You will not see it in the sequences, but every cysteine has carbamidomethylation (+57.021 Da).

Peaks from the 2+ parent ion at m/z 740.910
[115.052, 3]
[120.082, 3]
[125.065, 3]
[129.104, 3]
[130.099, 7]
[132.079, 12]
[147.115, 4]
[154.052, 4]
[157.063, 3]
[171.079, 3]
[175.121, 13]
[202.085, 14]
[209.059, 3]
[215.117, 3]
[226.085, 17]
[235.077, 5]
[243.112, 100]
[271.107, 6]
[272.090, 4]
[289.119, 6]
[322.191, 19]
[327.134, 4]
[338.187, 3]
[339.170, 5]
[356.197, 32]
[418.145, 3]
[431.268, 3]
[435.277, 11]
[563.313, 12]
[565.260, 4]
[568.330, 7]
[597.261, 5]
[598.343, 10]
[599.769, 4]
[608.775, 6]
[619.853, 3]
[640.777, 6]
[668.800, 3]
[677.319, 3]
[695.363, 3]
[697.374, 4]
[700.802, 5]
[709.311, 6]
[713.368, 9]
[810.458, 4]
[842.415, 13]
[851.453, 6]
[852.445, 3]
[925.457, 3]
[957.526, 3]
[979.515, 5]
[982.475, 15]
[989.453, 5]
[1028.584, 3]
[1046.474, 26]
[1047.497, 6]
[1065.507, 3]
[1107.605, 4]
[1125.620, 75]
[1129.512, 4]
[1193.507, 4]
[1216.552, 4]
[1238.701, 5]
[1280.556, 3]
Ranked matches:
* NQIPAFIEHGVQK: 99%
Mods: none | Elemental formula: C67H105N19O19 | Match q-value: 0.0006 | Residues whose order the peaks leave open: N1-Q2, P4-A5, G10-Q12
Fragment annotation: 120.082 = imm(F), 129.104 = y1-H2O, 147.115 = y1, 215.117 = a2, 226.085 = b2-NH3, 243.112 = b2, 338.187 = b3-H2O, 339.170 = b3-NH3, 356.197 = b3, 431.268 = y4, 563.313 = y10^2, 568.330 = y5, 619.853 = y11^2, 695.363 = internal PAFIEH, 697.374 = y6, 810.458 = y7, 957.526 = y8, 1107.605 = y10-H2O, 1125.620 = y10, 1238.701 = y11
Likely also present: SNSM(+15.99)GM(+15.99)EDYIFR, 2+, precursor 741.32. Ions: 175.121 = y1, 202.085 = b2, 289.119 = b3, 322.191 = y2, 435.277 = y3, 598.343 = y4, 713.368 = y5, 842.415 = y6, 989.453 = y7, 1046.474 = y8, 1193.507 = y9

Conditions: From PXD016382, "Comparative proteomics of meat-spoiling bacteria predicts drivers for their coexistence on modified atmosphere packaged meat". Proteins were cut into peptides with trypsin. The instrument was Q Exactive HF-X, and the fragmentation method was HCD.